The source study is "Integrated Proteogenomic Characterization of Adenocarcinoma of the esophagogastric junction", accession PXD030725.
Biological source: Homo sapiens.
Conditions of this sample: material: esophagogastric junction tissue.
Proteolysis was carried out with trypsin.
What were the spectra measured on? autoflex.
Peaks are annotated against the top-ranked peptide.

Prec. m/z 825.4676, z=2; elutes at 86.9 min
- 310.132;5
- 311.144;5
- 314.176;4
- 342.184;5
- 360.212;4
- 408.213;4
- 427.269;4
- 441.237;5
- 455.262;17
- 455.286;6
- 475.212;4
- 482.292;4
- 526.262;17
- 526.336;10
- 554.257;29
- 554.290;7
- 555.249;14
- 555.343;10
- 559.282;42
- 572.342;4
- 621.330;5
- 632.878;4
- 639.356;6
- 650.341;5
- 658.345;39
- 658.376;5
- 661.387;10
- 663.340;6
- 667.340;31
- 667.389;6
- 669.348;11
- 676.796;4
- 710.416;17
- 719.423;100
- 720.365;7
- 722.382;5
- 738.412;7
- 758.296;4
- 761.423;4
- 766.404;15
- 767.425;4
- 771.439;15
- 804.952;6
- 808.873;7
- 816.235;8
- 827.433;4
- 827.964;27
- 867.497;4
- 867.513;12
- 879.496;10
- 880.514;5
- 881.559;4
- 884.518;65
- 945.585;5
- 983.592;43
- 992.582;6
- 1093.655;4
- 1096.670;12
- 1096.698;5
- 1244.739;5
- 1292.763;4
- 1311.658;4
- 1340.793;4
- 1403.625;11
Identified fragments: y5 (559.282), y6 +V (658.345), y7 +L (771.439), y8 +L (884.518), y9 +V (983.592), y10 +L (1096.670), y12 +PF (1340.793), y13 2+ +P (719.423), b5 (554.257), b6 +L (667.340), b7 +V (766.404), b8 +L (879.496), b9 +L (992.582), y8-NH3 (867.497), y13-H2O 2+ (710.416), y14-NH3 2+ (761.423), a5 (526.262), a7 (738.412), int PPFL (455.262)
Top hit: [Gln->pyro-Glu]-QTPPFLVLLVTSSHK
Estimated probability: 99%
Modified residues: cyclisation to pyroglutamate on the N-terminus
Chemical formula: C78H124N18O21
Precursor mass error: +1.1 ppm
Intensity explained: 62%
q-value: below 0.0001
Source protein: Beta-1,3-galactosyltransferase 5 (B3GALT5, Q9Y2C3)
Residues: 54-68
Species: Homo sapiens
Order not shown by the fragments: Q1-T2, P4-F5, T11-K15